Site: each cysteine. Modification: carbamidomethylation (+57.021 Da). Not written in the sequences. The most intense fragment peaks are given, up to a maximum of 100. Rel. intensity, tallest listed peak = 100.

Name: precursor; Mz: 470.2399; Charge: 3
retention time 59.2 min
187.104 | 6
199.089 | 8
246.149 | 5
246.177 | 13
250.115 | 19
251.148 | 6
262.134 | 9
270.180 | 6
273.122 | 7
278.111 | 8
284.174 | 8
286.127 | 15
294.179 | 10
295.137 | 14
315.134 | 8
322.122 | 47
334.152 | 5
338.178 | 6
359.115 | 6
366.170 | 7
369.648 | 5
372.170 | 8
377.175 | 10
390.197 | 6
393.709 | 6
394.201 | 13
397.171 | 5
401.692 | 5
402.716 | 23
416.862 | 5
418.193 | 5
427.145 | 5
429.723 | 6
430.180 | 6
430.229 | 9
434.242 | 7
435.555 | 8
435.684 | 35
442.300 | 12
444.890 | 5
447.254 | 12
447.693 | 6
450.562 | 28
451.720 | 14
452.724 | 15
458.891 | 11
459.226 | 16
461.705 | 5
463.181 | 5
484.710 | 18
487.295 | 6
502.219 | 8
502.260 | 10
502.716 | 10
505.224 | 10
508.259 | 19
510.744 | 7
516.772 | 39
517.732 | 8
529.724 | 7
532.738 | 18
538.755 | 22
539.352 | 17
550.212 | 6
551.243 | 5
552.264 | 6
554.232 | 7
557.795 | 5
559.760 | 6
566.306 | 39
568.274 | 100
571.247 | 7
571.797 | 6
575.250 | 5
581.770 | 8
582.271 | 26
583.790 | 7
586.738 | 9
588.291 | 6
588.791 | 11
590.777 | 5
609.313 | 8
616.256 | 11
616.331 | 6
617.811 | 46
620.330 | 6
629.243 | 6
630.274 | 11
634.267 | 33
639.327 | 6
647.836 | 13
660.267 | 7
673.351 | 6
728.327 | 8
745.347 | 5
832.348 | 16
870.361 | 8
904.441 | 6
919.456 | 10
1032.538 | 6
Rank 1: NYVLDINPPVVK + a calcium ion in place of two protons (+37.947 Da) (site open)
Confidence in the match: 0.90
Neutral mass: 1407.698 Da
Peak annotations:
m/z 246.177: y2
m/z 250.115: a2
m/z 270.180: y5++
m/z 278.111: b2
m/z 294.179: internal PPV
m/z 377.175: b3
m/z 442.300: y4
m/z 451.720: y8-NH3++
m/z 508.259: y9-NH3++
m/z 516.772: y9++
m/z 539.352: y5
m/z 557.795: y10-NH3++
m/z 566.306: y10++
m/z 639.327: y11-NH3++
m/z 647.836: y11++
m/z 870.361: b7
m/z 919.456: y8
m/z 1032.538: y9

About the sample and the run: Derived from Pseudomonas phage LUZ19. Protease used: trypsin. The peptides were measured on impact II.